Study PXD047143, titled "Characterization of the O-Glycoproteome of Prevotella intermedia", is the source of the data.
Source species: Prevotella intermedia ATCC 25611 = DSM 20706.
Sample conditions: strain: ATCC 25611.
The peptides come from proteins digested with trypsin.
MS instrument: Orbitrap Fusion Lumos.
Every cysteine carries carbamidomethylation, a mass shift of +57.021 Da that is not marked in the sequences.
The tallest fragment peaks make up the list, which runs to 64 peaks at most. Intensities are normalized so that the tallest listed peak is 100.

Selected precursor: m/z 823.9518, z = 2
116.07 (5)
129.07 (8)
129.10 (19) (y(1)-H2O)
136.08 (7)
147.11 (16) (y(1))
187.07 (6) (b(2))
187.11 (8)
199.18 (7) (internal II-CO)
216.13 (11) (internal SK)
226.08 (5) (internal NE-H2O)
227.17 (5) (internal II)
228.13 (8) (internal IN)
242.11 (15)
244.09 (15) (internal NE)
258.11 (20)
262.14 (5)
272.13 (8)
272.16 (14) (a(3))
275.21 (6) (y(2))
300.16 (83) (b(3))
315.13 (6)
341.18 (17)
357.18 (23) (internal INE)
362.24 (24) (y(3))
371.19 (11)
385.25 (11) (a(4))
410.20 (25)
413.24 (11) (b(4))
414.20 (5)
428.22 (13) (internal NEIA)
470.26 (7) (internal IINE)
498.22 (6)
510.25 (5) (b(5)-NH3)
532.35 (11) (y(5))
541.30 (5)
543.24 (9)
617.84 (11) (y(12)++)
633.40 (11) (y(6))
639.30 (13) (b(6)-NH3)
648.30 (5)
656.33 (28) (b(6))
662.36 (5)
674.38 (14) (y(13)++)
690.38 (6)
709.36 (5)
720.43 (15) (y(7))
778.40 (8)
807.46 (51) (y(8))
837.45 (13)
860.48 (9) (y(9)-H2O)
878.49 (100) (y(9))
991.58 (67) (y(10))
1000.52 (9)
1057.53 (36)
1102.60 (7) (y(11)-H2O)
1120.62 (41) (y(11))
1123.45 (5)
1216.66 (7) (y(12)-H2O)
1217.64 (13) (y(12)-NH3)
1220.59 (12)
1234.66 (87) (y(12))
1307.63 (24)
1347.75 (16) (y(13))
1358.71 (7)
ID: ADIINEIASSTGISKK
Estimated confidence: 0.99
Modifications: none | Formula: C70H123N19O26 | Calculated monoisotopic mass: 1645.8887 Da | Intensity explained: 73% | Cleavages seen: 13 of 15 | Precursor neutral mass: 1645.889 Da